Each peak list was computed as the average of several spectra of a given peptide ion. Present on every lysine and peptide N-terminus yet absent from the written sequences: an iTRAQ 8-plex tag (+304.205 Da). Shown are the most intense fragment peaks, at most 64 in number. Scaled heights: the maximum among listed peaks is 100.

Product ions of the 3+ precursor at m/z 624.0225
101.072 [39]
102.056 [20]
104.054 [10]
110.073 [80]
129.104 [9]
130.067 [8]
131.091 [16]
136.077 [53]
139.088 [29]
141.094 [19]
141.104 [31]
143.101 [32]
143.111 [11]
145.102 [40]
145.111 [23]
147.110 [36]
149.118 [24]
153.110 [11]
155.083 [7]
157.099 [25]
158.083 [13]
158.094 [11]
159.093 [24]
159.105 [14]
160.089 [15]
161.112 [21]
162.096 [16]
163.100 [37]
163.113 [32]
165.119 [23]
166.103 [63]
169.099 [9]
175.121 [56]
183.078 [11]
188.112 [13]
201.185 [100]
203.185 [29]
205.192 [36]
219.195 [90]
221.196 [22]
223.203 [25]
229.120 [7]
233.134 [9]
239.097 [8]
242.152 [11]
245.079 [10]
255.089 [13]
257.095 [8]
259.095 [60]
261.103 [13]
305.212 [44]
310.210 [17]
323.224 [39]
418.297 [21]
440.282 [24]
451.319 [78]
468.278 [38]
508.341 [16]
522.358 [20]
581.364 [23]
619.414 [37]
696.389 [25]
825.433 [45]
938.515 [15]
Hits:
- YIN[Deamidated]ELQANPAK [0.99]
Calculated monoisotopic mass: 1869.0457 Da | Explained intensity: 27% | From protein: Transketolase 2 (tktB, P33570) | Location: 343-353 | Organism: Escherichia coli
Ion assignments: 101.072 Q immonium | 102.056 E immonium | 136.077 Y immonium | 305.212 cleaved tag | 310.210 y3^2+ | 440.282 a1 | 451.319 y1 | 468.278 b1 | 522.358 y2 | 581.364 b2 | 619.414 y3 | 696.389 b3 | 825.433 b4 | 938.515 b5

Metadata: The specimen is from Escherichia coli. Peptides were fragmented with HCD.